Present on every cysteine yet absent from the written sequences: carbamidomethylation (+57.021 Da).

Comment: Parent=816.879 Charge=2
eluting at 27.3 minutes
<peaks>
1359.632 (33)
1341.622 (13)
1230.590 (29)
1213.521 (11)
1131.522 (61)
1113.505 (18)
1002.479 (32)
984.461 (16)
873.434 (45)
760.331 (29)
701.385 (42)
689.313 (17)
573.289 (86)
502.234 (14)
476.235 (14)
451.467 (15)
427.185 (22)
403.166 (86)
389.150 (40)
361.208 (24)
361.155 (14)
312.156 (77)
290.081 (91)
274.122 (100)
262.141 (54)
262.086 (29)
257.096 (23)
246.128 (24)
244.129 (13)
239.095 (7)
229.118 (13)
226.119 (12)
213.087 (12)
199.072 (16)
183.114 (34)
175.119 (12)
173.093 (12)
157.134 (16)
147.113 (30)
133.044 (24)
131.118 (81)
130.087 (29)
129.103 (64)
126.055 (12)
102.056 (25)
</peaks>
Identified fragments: y_1 +K (147.113) | y_2 +D (262.141) | y_3 +V (361.208) | y_4 +D (476.235) | y_5 +P (573.289) | y_6 +K (701.385) | y_8 +GD (873.434) | y_9 +E (1002.479) | y_10 +E (1131.522) | y_11 +V (1230.590) | y_12 +E (1359.632) | b_2 +IC (274.122) | b_3 +E (403.166) | b_4 +V (502.234) | y_1-18 (129.103) | y_1-17 (130.087) | y_2-18 (244.129) | y_9-18 (984.461) | y_10-18 (1113.505) | y_12-18 (1341.622) | a_2 (246.128) | internal PD (213.087) | internal EV (229.118) | internal CE-28 (262.086) | internal CE (290.081) | internal PDV (312.156) | internal CEV (389.150) | internal PDVD (427.185) | imm E (102.056) | imm C(cam) (133.044)
Candidates:
  ICEVEEGDKPDVDK - confident
Modifications: only the fixed ones
Calculated mass: 1631.7349 Da
Neutral mass: 1631.743 Da

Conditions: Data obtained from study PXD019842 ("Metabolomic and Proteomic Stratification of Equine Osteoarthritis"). Derived from Equus caballus. The sample: material: synovial fluid; extract: ProteoMiner depleted. Proteolysis: trypsin. Instrument of acquisition: Q Exactive.